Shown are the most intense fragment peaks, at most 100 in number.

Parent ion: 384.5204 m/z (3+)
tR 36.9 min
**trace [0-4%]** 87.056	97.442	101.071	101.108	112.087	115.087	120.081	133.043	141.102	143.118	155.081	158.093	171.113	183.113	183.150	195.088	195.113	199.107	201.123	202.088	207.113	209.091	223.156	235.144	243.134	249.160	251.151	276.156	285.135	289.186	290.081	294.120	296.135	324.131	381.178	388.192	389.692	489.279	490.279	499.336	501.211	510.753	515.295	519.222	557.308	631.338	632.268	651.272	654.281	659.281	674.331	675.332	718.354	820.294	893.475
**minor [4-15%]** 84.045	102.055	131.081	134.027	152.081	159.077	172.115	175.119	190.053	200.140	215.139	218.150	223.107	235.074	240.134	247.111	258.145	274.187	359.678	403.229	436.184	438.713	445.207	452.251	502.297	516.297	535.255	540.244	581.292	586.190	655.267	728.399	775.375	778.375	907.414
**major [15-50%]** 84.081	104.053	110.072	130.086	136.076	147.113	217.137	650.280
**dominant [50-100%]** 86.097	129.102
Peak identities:
| m/z | ion |
|---|---|
| 84.045 | imm E-H2O |
| 84.081 | imm K-NH3 |
| 86.097 | imm L/I |
| 101.108 | imm K |
| 102.055 | imm E |
| 104.053 | imm M |
| 129.102 | y1-H2O |
| 130.086 | y1-NH3 |
| 133.043 | imm C(cam) |
| 147.113 | y1 |
| 217.137 | a2 |
| 258.145 | y2-H2O |
| 276.156 | y2 |
| 381.178 | y6-NH3 2+ |
| 389.692 | y6 2+ |
| 436.184 | y3 |
| 445.207 | y7-H2O 2+ |
| 510.753 | y8 2+ |
| 535.255 | y4 |
| 632.268 | y5-H2O |
| 650.280 | y5 |
| 778.375 | y6 |
| 907.414 | y7 |
Possible peptides:
- MLEKDVC[+57.0215]EK: 99%
Elemental formula: C47H82N12O17S2
Mass error: +2.7 ppm
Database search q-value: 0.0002
Observed mass: 1150.539 Da
Order not shown by the fragments: none

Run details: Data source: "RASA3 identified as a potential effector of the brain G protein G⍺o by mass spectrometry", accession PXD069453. In terms of species, the sample is from Mus musculus. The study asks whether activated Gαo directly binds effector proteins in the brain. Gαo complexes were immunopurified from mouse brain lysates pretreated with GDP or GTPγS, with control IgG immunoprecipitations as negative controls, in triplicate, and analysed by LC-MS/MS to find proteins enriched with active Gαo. Experimental condition: material: whole brain lysate immunoprecipitate; treatment: control IgG IP; extract: gel plug in-gel tryptic digest. Proteins were digested with trypsin. The measurements used Q Exactive Plus as the mass spectrometer and HCD for fragmentation.